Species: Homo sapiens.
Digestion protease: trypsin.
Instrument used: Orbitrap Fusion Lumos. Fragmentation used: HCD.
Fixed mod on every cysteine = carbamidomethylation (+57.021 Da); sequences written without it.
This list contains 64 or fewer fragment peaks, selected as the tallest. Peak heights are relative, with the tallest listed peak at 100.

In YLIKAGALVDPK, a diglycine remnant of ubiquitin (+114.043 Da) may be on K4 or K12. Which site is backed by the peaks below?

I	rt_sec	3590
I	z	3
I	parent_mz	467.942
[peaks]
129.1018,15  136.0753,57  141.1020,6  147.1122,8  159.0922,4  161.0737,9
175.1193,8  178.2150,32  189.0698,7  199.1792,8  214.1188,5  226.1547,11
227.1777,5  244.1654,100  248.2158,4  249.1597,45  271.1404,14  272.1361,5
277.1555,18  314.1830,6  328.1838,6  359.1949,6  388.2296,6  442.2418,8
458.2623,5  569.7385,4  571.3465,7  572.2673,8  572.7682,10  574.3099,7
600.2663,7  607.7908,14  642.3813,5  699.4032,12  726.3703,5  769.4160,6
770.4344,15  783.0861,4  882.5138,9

YLIK[GG]AGALVDPK, modified at K4. A fit to y2 at 244.1654, y7 at 699.4032 and y8 at 770.4344 is obtained with K4 and not with K12.

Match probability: 99%
Interpreted peaks: 244.17 is y2 | 136.08 is imm. Y | 249.16 is a2 | 277.16 is b2 | 770.43 is y8 | 129.10 is y1-H2O | 699.40 is y7 | 226.15 is y2-H2O | 147.11 is y1 | 442.24 is int(K[GG]AGA) | 571.35 is y5 | 314.18 is int(K[GG]A) | 328.18 is int(LVD) | 359.19 is y3 | 642.38 is y6 | 458.26 is y4